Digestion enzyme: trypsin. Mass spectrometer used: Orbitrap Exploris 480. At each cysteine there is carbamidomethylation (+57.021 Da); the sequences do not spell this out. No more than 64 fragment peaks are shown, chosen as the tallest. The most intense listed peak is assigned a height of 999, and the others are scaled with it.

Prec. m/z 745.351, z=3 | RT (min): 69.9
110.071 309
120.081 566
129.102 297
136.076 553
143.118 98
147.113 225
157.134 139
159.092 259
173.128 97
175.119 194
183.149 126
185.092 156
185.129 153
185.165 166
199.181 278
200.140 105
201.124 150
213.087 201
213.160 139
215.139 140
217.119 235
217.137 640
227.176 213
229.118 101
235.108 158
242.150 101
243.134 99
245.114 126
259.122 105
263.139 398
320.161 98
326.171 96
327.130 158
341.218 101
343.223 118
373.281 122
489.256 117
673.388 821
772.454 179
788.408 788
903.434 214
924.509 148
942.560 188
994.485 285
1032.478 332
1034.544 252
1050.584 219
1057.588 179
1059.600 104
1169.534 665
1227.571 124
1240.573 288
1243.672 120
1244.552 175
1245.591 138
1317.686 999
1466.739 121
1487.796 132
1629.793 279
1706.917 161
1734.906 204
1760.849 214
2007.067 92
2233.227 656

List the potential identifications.
PDNFMYLLAHEDPTMNVAR [99%]

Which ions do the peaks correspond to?
110.071 imm H | 120.081 imm F | 136.076 imm Y | 175.119 y1 | 185.092 a2 | 213.087 b2 | 327.130 b3 | 788.408 y7 | 903.434 y8 | 1032.478 y9 | 1169.534 y10 | 1240.573 y11 | 1466.739 y13 | 1629.793 y14 | 1760.849 y15